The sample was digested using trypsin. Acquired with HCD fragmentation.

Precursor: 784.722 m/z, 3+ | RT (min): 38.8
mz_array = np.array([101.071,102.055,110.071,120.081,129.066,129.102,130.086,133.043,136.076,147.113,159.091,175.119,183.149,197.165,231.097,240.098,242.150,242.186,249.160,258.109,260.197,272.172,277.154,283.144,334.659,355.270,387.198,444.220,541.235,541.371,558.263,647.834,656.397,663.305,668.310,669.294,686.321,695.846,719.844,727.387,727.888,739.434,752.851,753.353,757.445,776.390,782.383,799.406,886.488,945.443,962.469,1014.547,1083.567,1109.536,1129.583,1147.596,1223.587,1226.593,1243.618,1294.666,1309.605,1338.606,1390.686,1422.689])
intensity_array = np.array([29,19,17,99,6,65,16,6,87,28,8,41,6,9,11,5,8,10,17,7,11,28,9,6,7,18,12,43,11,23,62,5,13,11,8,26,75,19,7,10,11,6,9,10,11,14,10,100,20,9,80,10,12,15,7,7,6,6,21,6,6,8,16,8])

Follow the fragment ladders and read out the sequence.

The 3+ precursor ion, m/z 784.722, has neutral mass 2351.144 Da.

y series | from C-terminus | start H2O + H+ (19.018):
y1 175.119: +156.101 = R
y3 387.198: +212.079 = possibly D + P (order not shown)
y4 444.220: +57.022 = G
y5 558.263: +114.043 = N
y6 686.321: +128.058 = Q
y7 799.406: +113.085 = L/I
y8 962.469: +163.063 = Y
y9 1109.536: +147.067 = F
y10 1223.587: +114.051 = N
y11 1338.606: +115.019 = a gap consistent with D
Step from the last y ion to MH+: 1013.55 = residues not identified by this step

The b ions, taken from the N-terminus, build up from a proton (1.007):
b2 242.186: +241.179 = possibly K + L/I (order not shown)
b3 355.270: +113.084 = L/I
b5 541.371: +186.101 = possibly S + V (order not shown)
b6 656.397: +115.026 = D
b7 757.445: +101.048 = T
b8 886.488: +129.043 = E
b9 1014.547: +128.059 = Q
b10 1129.583: +115.036 = a gap consistent with D
b11 1243.618: +114.035 = N
b12 1390.686: +147.068 = F

These singly charged ions give only part of the sequence: (241.179 Da)L(186.101 Da)DTEQ(115.036 Da)NFYLQNG(212.079 Da)R. Each L may be isoleucine.

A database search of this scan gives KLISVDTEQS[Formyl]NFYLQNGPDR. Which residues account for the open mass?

The gap of 241.179 is KL, calculated 241.179.
The gap of 186.101 is SV, calculated 186.100.
The gap of 115.036 is S[Formyl], calculated 115.027.
The gap of 212.079 is PD, calculated 212.080.
Calculated mass 2351.139 Da; observed 2351.144 Da.

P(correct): 90%
Peak assignments: 799.406 = y7 | 120.081 = F immonium | 136.076 = Y immonium | 962.469 = y8 | 686.321 = y6 | 558.263 = y5 | 444.220 = y4 | 175.119 = y1 | 101.071 = Q immonium | 669.294 = y6-NH3 | 541.371 = b5 | 1243.618 = b11 | 886.488 = b8 | 102.055 = E immonium | 695.846 = b12^2+ | 355.270 = b3 | 249.160 = int(YL-CO) | 1390.686 = b12 | 1109.536 = y9 | 656.397 = b6 | 387.198 = y3 | 757.445 = b7 | 541.235 = y5-NH3 | 231.097 = int(TE) | 242.186 = b2 | 1014.547 = b9 | 782.383 = y7-NH3 | 945.443 = y8-NH3 | 277.154 = int(YL) | 668.310 = y6-H2O | 1338.606 = y11 | 242.150 = int(LQ) | 258.109 = int(EQ) | 334.659 = y6-H2O^2+ | 1129.583 = b10 | 1226.593 = b11-NH3 | 1223.587 = y10 | 739.434 = b7-H2O | 240.098 = int(EQ-H2O)